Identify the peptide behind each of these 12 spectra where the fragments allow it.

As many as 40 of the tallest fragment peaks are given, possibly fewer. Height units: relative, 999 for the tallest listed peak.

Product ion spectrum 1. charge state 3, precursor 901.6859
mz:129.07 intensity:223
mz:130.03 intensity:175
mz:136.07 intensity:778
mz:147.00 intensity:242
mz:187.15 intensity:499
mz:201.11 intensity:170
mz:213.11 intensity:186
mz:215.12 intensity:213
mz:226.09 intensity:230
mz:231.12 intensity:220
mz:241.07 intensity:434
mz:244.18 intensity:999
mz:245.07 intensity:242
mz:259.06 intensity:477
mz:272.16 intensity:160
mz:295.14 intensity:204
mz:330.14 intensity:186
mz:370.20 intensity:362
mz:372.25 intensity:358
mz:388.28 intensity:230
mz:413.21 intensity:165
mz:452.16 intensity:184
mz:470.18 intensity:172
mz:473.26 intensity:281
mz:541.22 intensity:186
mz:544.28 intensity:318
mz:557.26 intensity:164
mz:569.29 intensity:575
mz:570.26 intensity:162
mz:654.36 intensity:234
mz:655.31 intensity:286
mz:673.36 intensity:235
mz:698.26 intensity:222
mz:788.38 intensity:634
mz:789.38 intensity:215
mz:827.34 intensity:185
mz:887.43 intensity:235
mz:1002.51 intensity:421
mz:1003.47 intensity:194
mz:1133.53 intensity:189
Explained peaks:
y1-18 129.07
y1 147.00
y2-18 226.09
y2 244.18
y4 372.25
b5-98 470.18
y5 473.26
y6 544.28
b6-98 569.29
b6-98 isotope 570.26
y7-18 655.31
y7 673.36
b7-98 698.26
y8 788.38
y8 isotope 789.38
b8-98 827.34
y9 887.43
y10 1002.51
y10 isotope 1003.47
y11 1133.53
Leading candidate: GDLS(ph)DVEEEEEEEMDVDEATGAPK
Est. probability: 0.99

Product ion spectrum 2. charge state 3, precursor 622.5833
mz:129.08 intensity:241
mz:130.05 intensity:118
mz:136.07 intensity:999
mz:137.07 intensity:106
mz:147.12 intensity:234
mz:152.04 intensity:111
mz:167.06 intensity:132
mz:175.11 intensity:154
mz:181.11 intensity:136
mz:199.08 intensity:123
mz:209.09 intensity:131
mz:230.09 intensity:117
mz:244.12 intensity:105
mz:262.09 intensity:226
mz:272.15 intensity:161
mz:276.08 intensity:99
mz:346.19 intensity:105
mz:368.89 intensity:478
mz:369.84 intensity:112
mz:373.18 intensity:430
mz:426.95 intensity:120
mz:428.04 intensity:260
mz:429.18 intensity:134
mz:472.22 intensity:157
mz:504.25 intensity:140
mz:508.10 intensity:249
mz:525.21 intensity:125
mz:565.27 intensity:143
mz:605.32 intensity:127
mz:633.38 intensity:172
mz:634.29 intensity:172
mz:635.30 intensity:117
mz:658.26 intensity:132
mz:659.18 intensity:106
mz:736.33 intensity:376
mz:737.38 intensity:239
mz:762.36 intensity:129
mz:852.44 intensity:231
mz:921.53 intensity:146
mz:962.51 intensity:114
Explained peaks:
y1-18 129.08
y1 147.12
b3^2+ 199.08
b2 230.09
y2-18 244.12
y2 262.09
y3-18 373.18
y4 504.25
y5 633.38
y6 762.36
Leading candidate: KTS(ph)FDENDSEELEDK
Est. probability: 0.80
Alternative assignments: KT(ph)SFDENDSEELEDK (confidence 0.10); KTSFDENDS(ph)EELEDK (confidence 0.10)

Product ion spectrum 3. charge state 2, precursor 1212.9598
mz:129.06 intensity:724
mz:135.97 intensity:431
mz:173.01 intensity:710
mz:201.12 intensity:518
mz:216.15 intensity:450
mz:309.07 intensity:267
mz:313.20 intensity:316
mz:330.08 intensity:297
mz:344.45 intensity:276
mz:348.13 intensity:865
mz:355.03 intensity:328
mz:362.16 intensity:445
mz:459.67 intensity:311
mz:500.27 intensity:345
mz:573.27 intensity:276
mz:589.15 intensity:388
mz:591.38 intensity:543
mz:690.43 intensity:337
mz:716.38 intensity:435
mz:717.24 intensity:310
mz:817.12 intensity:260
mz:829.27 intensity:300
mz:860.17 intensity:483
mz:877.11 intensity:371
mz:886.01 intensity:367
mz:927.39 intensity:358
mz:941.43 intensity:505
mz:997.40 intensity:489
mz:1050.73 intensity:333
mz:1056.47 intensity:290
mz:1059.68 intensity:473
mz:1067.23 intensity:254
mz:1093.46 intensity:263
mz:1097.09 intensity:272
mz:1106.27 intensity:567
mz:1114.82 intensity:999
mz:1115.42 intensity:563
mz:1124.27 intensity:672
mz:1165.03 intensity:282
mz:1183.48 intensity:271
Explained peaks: nothing assigned
Leading candidate: unassigned

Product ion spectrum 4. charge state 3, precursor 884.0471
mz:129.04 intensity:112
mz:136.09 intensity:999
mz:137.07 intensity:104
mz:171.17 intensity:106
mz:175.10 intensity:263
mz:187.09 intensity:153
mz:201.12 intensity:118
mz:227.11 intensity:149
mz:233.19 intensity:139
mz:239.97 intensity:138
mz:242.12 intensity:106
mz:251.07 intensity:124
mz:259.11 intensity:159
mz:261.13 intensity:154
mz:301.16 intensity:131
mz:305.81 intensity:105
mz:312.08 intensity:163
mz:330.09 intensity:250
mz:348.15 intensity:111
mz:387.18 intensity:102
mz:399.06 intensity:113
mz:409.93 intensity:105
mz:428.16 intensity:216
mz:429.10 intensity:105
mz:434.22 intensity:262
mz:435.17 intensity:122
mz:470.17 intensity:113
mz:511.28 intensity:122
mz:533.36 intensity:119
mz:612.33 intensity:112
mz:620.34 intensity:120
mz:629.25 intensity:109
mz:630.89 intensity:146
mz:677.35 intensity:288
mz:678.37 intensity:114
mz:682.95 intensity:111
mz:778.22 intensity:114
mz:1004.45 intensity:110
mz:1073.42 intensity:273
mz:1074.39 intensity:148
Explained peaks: nothing assigned
Leading candidate: unassigned

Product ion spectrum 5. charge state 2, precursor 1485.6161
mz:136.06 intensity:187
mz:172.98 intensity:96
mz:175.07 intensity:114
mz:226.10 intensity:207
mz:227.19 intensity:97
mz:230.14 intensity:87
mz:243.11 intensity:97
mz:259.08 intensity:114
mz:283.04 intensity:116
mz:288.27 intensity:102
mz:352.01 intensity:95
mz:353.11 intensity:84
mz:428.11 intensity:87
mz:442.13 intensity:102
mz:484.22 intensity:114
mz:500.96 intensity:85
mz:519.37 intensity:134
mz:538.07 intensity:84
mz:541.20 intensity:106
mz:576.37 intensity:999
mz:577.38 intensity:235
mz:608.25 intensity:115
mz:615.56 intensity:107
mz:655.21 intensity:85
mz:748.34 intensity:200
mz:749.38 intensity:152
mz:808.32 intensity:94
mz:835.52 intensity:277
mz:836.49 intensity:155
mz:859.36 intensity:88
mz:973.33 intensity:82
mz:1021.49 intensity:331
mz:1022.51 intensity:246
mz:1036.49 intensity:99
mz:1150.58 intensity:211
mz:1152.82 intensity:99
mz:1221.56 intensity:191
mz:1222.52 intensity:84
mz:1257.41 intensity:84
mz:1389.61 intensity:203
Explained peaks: nothing assigned
Leading candidate: no confident match

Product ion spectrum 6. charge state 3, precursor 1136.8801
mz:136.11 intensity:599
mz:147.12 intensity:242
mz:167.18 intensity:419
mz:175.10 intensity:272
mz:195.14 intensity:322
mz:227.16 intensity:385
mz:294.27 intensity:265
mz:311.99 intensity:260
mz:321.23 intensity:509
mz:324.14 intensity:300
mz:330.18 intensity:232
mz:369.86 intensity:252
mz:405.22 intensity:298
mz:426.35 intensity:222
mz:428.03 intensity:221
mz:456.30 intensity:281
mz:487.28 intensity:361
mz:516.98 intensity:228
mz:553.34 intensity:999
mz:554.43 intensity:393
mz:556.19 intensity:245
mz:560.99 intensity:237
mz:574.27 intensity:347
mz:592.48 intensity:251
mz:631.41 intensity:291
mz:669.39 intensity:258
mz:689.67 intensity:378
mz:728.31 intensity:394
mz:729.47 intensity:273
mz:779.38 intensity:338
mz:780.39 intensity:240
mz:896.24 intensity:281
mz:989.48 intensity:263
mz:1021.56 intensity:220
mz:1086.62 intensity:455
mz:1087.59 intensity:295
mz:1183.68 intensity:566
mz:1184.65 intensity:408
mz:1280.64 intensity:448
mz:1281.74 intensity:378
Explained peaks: nothing assigned
Leading candidate: no reliable match

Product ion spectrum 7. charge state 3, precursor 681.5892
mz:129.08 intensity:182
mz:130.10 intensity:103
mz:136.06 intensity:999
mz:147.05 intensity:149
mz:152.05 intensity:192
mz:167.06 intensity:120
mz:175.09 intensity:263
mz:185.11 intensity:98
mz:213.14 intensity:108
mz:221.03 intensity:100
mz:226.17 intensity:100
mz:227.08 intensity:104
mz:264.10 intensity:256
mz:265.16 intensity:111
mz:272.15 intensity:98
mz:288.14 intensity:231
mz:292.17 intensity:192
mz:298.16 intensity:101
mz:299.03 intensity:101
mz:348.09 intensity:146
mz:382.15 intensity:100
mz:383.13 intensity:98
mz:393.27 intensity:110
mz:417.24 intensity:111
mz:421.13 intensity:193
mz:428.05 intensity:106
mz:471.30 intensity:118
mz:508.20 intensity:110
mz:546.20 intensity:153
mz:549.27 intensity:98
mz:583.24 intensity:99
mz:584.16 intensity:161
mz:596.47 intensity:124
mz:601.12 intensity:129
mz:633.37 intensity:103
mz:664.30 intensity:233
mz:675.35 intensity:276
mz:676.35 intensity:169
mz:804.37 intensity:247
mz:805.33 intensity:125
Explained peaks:
imm(Y) 136.06
y1 175.09
y2 288.14
y3 417.24
y4 546.20
b7-98 601.12
y5 675.35
y6 804.37
y6 isotope 805.33
Leading candidate: GSGDTS(ph)NFDDYEEEEIR
Est. probability: 0.35
Alternative assignments: GS(ph)GDTSNFDDYEEEEIR (confidence 0.35); GSGDT(ph)SNFDDYEEEEIR (confidence 0.15)

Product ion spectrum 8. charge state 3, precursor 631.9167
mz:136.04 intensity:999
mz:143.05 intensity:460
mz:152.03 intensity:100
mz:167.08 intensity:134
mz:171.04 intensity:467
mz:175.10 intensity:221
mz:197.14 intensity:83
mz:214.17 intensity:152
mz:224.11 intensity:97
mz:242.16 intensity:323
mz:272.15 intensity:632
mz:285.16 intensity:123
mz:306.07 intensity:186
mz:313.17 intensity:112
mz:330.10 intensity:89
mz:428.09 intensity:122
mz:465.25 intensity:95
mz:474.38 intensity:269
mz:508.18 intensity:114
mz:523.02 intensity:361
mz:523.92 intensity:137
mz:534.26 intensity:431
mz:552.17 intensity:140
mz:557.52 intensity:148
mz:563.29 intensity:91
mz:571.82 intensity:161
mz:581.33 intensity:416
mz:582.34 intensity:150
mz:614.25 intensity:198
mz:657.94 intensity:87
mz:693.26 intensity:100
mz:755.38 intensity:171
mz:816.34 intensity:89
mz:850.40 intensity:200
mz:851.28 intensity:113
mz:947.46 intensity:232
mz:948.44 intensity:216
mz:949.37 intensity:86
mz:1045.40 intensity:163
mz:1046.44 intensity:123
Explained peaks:
a2 143.05
b2 171.04
y1 175.10
a3 or y3^2+ 214.17
b3-18 224.11
b3 242.16
y2-18 272.15
a4 285.16
b4 313.17
y9^2+ 523.02
y5-18 563.29
y5 581.33
y5 isotope 582.34
y8-98 850.40
y9-98 947.46
y9 1045.40
y9 isotope 1046.44
Leading candidate: VAAAAGSGPS(ph)PPCS(ph)PGHDR
Est. probability: 0.80
Alternative assignments: VAAAAGS(ph)GPSPPCS(ph)PGHDR (confidence 0.15)

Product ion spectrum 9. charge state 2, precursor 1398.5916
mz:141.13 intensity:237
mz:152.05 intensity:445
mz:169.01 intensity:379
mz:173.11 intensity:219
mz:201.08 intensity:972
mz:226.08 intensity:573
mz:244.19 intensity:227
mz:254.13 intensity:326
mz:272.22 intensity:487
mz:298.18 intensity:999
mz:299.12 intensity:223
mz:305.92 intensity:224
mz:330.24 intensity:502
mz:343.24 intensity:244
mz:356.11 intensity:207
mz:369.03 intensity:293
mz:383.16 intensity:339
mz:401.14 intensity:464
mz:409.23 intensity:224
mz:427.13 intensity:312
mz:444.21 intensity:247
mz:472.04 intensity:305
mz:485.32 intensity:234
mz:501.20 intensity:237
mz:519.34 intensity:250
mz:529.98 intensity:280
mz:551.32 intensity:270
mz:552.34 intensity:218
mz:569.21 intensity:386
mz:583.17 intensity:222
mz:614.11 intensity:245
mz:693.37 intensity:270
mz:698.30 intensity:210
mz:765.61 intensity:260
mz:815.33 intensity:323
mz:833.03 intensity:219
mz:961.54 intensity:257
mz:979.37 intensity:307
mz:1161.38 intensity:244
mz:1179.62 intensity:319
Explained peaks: nothing assigned
Leading candidate: unassigned

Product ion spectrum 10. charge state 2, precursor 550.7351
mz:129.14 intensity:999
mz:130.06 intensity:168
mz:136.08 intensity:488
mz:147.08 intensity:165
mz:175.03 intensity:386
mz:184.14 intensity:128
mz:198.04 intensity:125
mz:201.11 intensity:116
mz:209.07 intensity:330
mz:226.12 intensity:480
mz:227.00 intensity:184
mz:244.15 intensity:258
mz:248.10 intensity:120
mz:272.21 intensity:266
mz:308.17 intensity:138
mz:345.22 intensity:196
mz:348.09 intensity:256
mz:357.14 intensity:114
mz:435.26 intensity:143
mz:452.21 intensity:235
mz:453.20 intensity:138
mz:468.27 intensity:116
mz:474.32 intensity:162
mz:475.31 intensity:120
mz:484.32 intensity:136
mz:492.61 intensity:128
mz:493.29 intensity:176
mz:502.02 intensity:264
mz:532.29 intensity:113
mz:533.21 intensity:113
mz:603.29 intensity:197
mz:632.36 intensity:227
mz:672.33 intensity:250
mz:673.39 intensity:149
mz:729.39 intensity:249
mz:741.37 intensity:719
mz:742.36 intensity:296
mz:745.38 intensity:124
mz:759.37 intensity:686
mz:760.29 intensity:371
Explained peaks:
y1 175.03
b2-18 226.12
b2 244.15
y3 345.22
y4 474.32
y8^2+ 493.29
prec-98^2+ 502.02
y5 603.29
y6-98 672.33
b7-98 729.39
y7-98 759.37
y7-98 isotope 760.29
Leading candidate: DKSS(ph)EEAVR
Est. probability: 0.55
Alternative assignments: DKS(ph)SEEAVR (confidence 0.45)

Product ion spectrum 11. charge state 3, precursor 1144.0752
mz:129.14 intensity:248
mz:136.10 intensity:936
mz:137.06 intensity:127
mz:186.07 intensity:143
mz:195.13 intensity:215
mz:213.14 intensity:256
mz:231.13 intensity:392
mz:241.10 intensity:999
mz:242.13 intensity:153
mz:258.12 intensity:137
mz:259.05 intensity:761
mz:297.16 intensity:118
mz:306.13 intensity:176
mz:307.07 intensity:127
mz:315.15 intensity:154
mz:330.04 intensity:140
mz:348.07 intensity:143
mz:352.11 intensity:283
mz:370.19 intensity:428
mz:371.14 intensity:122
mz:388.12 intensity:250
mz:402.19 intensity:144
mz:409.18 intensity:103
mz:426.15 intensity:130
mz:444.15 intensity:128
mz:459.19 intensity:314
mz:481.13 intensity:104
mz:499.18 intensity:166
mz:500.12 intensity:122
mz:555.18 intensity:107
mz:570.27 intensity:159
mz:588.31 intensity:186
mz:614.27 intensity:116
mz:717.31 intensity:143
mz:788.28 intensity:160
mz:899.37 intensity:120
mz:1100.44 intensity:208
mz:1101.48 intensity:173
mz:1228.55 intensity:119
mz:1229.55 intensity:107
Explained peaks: nothing assigned
Leading candidate: unidentified

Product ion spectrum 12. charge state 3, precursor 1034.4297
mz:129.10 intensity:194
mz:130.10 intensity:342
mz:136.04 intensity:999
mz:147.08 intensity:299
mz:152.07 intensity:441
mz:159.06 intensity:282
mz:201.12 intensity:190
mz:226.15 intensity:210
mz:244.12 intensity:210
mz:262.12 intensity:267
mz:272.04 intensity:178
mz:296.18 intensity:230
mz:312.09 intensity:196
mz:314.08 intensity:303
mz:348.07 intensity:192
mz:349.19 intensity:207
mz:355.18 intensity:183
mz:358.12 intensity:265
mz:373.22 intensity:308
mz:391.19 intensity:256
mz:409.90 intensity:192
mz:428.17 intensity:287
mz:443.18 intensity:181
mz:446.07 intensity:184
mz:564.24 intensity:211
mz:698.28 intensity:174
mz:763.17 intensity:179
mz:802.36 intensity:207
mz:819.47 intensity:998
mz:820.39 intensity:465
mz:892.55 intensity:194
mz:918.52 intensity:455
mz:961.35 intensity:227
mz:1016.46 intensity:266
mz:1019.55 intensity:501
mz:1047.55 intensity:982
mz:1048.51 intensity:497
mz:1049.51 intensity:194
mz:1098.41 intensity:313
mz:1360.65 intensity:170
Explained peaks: nothing assigned
Leading candidate: unknown

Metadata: The sample under study is from Mus musculus. Tandem mass spectra were obtained on Orbitrap Fusion Lumos. Fragments were measured at unit resolution, so match them within 0.5 m/z.